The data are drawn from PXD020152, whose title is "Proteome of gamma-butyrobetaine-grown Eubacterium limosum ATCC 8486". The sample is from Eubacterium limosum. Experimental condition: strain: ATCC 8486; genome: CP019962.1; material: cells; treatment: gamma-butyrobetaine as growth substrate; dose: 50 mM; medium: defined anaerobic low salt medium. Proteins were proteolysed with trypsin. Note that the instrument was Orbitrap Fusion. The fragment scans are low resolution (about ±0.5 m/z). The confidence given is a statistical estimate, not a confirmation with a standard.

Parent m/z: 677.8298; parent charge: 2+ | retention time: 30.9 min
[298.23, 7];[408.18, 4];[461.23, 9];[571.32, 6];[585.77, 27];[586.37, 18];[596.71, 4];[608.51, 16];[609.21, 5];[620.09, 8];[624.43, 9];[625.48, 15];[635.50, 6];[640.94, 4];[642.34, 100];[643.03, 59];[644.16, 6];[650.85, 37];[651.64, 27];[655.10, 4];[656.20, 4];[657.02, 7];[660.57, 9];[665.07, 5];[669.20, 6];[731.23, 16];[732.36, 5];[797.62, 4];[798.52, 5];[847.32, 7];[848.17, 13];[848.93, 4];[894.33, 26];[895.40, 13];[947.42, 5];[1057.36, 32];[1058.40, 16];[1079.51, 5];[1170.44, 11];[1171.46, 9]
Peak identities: 408.18: y3, 571.32: y4, 731.23: y5, 894.33: y6, 1057.36: y7, 1170.44: y8, 585.77: y8++, 642.34: y9++, 298.23: b3, 461.23: b4, 624.43: b5, 947.42: b7, 732.36: y5 M+1, 895.40: y6 M+1, 1058.40: y7 M+1, 1171.46: y8 M+1
Likeliest peptide: AIIYYC(+57.02)YNFK (confident)
Elemental formula: C66H91N13O16S
Share of listed intensity explained: 51%
Bond coverage: 7 of 9
Precursor neutral mass: 1353.645 Da